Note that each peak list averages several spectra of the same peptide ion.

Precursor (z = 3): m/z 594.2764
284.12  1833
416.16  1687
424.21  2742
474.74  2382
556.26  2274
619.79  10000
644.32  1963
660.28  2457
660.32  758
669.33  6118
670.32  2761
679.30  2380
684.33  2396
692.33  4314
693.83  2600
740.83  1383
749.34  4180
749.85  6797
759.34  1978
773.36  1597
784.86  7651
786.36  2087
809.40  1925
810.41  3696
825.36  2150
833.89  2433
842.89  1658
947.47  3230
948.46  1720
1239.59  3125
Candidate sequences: {"DPAC(+57.02)VGFSHC(+57.02)LLNYK": "almost certain, 99%"}
Mods: carbamidomethylation on C4 and carbamidomethylation on C10
Formula: C78H117N21O23S2
Theoretical neutral mass: 1779.8073 Da
Share of listed intensity explained: 57%
Bonds covered: 7 of 14
Peak labels: 424.21 is y3; 810.41 is y6; 947.47 is y7; 619.79 is y10++; 669.33 is y11++; 749.34 is y12++; 784.86 is y13++; 284.12 is b3; 679.30 is b12++; 660.32 is y11-H2O++; 740.83 is y12-NH3++; 749.85 is y12++ isotope; 948.46 is y7 isotope

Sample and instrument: Sample: Zea mays. Method used for fragmentation: CID.